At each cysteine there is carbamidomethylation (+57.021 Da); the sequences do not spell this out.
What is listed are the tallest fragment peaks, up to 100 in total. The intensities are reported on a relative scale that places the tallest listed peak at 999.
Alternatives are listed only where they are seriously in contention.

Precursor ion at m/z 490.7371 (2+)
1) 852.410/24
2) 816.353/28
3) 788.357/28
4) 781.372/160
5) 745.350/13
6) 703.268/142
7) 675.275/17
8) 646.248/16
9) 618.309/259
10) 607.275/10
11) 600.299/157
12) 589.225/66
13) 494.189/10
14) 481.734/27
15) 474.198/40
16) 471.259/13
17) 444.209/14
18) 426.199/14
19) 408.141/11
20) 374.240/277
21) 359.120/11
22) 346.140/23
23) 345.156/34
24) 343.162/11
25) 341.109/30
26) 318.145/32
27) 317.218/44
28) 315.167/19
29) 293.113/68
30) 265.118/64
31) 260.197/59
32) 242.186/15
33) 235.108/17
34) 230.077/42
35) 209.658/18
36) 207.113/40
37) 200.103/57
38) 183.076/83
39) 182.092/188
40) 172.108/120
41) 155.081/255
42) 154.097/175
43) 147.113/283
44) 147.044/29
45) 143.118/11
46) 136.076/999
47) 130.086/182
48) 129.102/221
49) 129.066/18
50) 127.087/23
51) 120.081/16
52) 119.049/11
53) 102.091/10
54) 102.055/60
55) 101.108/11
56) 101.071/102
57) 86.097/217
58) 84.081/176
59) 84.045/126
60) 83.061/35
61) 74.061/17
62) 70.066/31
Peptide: QAYEDGGLK
How sure: very strong
Monoisotopic mass: 979.4611 Da
Precursor error: -1.5 ppm
Cleavages seen: 7 of 8
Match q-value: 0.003
Neutral mass: 979.460 Da
Stretches of unproven order: E4-D5
Peak labels:
| m/z | ion |
|---|---|
| 84.045 | imm. E-H2O |
| 84.081 | imm. K-NH3 |
| 86.097 | imm. L/I |
| 101.071 | a1 |
| 101.108 | imm. K |
| 102.055 | imm. E |
| 129.102 | y1-H2O |
| 130.086 | y1-NH3 |
| 136.076 | imm. Y |
| 147.113 | y1 |
| 172.108 | a2 |
| 182.092 | b2-H2O |
| 183.076 | b2-NH3 |
| 200.103 | b2 |
| 207.113 | internal AY-CO |
| 230.077 | internal DGG |
| 235.108 | internal AY |
| 242.186 | y2-H2O |
| 260.197 | y2 |
| 265.118 | internal YE-CO |
| 293.113 | internal YE |
| 317.218 | y3 |
| 343.162 | internal DGGL |
| 345.156 | b3-H2O |
| 346.140 | b3-NH3 |
| 359.120 | internal EDGG |
| 374.240 | y4 |
| 408.141 | internal YED |
| 471.259 | y5-H2O |
| 474.198 | b4-H2O |
| 481.734 | prec-H2O++ |
| 589.225 | b5-H2O |
| 600.299 | y6-H2O |
| 618.309 | y6 |
| 646.248 | b6-H2O |
| 703.268 | b7-H2O |
| 781.372 | y7 |
| 816.353 | b8-H2O |
| 852.410 | y8 |

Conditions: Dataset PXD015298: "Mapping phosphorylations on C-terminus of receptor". Species of origin: Spodoptera frugiperda. In-gel trypsin digestion of the receptor–arrestin complex; peptides analysed on a Q Exactive HF in positive mode by DDA and by PRM targeting two C-terminal peptides in unphosphorylated and 1–4 phosphorylated forms. Recorded for this sample: extract: in-gel tryptic digest. For digestion, trypsin was used. Instrument for these spectra: Q Exactive HF. Peaks come from MaxQuant's processed lists, in which most multiply charged fragments are given as 1+.